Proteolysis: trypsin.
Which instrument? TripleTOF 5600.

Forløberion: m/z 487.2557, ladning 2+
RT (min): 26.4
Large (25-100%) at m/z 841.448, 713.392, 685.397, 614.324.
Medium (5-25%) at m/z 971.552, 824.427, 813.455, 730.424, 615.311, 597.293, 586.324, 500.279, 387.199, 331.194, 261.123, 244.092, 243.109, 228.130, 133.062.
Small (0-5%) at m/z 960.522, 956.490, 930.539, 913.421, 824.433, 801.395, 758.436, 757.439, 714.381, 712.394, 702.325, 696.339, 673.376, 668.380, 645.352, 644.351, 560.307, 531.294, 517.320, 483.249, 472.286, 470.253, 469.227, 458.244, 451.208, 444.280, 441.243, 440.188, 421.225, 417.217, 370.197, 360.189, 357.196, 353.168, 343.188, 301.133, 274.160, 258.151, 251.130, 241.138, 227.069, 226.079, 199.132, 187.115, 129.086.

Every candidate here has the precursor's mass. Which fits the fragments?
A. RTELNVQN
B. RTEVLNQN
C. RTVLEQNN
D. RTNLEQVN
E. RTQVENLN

Result: A, RTELNVQN. Series b and y, matched ions: 10 for A, 7 for B, 3 for C, 5 for D and 5 for E.

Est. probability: 0.98
Annotated peaks: 614.324: b5, 841.448: b7, 713.392: b6, 685.397: a6, 387.199: b3, 500.279: b4, 133.062: y1, 813.455: a7, 261.123: y2, 243.109: y2-H2O, 244.092: y2-NH3, 824.427: b7-NH3, 597.293: b5-NH3, 472.286: a4, 357.196: b6^2, 421.225: b7^2, 483.249: b4-NH3, 360.189: y3